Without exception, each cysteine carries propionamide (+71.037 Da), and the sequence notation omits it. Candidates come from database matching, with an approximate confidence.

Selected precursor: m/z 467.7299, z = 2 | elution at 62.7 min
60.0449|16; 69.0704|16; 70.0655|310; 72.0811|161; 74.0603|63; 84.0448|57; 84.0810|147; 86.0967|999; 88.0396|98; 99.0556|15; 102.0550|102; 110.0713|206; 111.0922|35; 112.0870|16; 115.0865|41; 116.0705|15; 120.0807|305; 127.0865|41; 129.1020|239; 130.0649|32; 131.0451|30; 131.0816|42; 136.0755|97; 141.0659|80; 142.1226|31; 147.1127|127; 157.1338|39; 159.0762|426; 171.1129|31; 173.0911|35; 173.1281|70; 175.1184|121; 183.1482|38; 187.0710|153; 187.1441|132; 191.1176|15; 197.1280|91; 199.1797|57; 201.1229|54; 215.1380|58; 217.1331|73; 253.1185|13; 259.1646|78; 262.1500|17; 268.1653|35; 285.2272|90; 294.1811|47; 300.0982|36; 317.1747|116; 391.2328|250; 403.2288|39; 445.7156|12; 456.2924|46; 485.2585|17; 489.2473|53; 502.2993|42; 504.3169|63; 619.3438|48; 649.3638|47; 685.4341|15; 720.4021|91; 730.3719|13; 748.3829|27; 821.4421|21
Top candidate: DAEDLPFK 0.99
Modifications: none | Formula: C42H63N9O15 | Theoretical neutral mass: 933.4444 Da | Precursor error: +0.9 ppm | Explained intensity: 58% | Backbone bonds with an ion: 6 of 7 | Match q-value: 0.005 | Cleavage: one end was not made by the enzyme
Fragment annotation:
70.0655 → Imm-P
84.0448 → Imm-E-H2O
84.0810 → Imm-K-NH3
86.0967 → Imm-L/I
88.0396 → a1
102.0550 → Imm-E
120.0807 → Imm-F
129.1020 → y1-H2O
147.1127 → y1
159.0762 → a2
187.0710 → b2
294.1811 → y2
391.2328 → y3
504.3169 → y4
619.3438 → y5
730.3719 → y6-H2O
748.3829 → y6

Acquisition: The biological source of the sample is Homo sapiens. The sample: strain: SH-SY5Y; material: cell lysate tryptic digest (pooled, untreated cells); treatment: tyrosinase conversion; dose: tyrosinase:peptide 1:1. The protease used was trypsin. The instrument in this experiment was Q Exactive.